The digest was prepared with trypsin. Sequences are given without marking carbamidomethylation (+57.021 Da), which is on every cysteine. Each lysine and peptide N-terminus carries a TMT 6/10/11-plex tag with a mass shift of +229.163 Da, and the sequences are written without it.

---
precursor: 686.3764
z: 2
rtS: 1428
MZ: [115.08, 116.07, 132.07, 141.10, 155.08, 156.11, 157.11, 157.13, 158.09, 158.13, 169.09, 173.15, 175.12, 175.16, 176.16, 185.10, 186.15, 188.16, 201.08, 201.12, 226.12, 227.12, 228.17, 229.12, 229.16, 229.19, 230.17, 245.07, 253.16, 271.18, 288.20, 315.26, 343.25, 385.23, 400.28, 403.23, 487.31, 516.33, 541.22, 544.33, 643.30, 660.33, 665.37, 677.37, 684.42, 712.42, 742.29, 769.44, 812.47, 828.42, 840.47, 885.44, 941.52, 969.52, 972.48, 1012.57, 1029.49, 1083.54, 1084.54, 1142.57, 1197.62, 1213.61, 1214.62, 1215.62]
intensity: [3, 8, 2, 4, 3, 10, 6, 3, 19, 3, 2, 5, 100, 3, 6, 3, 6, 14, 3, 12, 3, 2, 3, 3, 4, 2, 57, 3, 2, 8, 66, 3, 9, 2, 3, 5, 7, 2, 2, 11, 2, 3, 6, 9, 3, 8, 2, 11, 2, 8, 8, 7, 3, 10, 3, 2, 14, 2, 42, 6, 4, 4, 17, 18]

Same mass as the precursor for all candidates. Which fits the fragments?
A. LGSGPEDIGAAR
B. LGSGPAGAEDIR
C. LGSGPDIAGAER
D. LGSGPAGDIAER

Answer: B

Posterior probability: 99%
Assigned peaks:
157.11	y1-H2O
158.09	y1-NH3
169.09	internal PA
175.12	y1
201.08	internal AE
201.12	internal DI-CO
226.12	internal GPA
229.12	internal DI
230.17	tag ion
245.07	internal ED
271.18	y2-NH3
288.20	y2
315.26	a1
343.25	b1
400.28	b2
403.23	y3
487.31	b3
516.33	a4
541.22	internal PAGAED
544.33	b4
643.30	y6-NH3
660.33	y6
677.37	p-H2O++
684.42	a6
712.42	b6
769.44	b7
812.47	a8
828.42	y8
840.47	b8
885.44	y9
941.52	a9
969.52	b9
972.48	y10
1029.49	y11
1084.54	b10
1197.62	b11